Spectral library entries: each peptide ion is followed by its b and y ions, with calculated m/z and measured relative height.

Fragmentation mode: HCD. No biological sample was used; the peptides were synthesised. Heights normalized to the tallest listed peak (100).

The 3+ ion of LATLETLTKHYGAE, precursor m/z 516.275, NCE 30
148.060 / 23% y1
185.128 / 48% b2
219.098 / 8% y2
276.119 / 4% y3
286.176 / 7% b3
439.182 / 12% y4
459.738 / 3% y8 2+
486.292 / 1% b9 2+
510.261 / 29% y9 2+
574.783 / 35% y10 2+
576.241 / 16% y5
629.350 / 1% b6
631.325 / 31% y11 2+
681.849 / 100% y12 2+
700.383 / 3% b13 2+
704.336 / 10% y6
717.367 / 66% y13 2+
805.384 / 23% y7
918.468 / 11% y8
1019.516 / 17% y9
1148.558 / 15% y10
1261.642 / 1% y11

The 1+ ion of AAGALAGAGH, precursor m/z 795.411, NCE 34
156.077 / 100% y1
200.103 / 21% b3
213.098 / 73% y2
271.140 / 49% b4
284.135 / 35% y3
341.157 / 96% y4
384.224 / 29% b5
412.194 / 75% y5
455.261 / 12% b6
512.283 / 16% b7
525.278 / 25% y6
583.320 / 13% b8
596.315 / 7% y7
640.341 / 9% b9
653.337 / 16% y8

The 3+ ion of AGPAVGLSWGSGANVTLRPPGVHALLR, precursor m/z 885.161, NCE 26
175.119 / 3% y1
226.119 / 13% b3
297.156 / 30% b4
396.224 / 38% b5
453.246 / 10% b6
558.343 / 2% y10 2+
566.330 / 16% b7
614.885 / 2% y11 2+
653.362 / 10% b8
665.409 / 3% y12 2+
714.944 / 1% y13 2+
771.965 / 2% y14 2+
807.484 / 2% y15 2+
835.994 / 9% y16 2+
839.441 / 4% b9
879.510 / 25% y17 2+
896.462 / 2% b10
896.479 / 2% b19 2+
908.021 / 47% y18 2+
959.578 / 3% y9
983.495 / 2% b11
1001.061 / 35% y19 2+
1044.577 / 62% y20 2+
1101.119 / 18% y21 2+
1129.630 / 100% y22 2+
1179.164 / 15% y23 2+
1214.682 / 3% y24 2+

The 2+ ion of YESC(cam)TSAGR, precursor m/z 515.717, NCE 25
175.119 / 10% y1
293.113 / 58% b2
380.145 / 8% b3
390.210 / 14% y4
491.257 / 25% y5
651.288 / 23% y6
738.320 / 100% y7
867.362 / 9% y8